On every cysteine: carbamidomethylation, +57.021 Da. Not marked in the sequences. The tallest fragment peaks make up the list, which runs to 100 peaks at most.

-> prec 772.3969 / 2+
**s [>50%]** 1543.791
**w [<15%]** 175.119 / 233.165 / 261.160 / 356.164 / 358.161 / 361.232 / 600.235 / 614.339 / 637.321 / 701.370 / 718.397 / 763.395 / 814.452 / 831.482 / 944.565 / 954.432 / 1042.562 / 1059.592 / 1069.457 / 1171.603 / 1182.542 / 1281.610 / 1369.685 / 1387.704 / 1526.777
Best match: [Gln->pyro-Glu]-QMIEDLISSVNRR - 99%
PTMs: cyclisation to pyroglutamate on the N-terminus
Formula: C64H110N20O22S
Theoretical neutral mass: 1542.7824 Da
Precursor mass error: -2.1 ppm
Cleavages seen: 6 of 12
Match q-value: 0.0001
Assignments: 175.119 y1; 356.164 b3; 358.161 internal-IED; 600.235 b5; 614.339 y5-NH3; 701.370 y6-NH3; 718.397 y6; 763.395 precursor-H2O^2; 814.452 y7-NH3; 831.482 y7; 944.565 y8; 1042.562 y9-NH3; 1059.592 y9; 1171.603 y10-NH3; 1369.685 b12; 1543.791 precursor

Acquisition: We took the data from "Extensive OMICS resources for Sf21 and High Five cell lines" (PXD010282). The study's record names Spodoptera frugiperda and Trichoplusia ni. Recorded for this sample: strain: High Five; material: cells; extract: tryptic peptides, high pH reversed-phase prefractionated; method: MaxQuant Andromeda peak list, HCD FTMS. Enzyme: trypsin. Peaks come from MaxQuant's processed lists, in which most multiply charged fragments are given as 1+.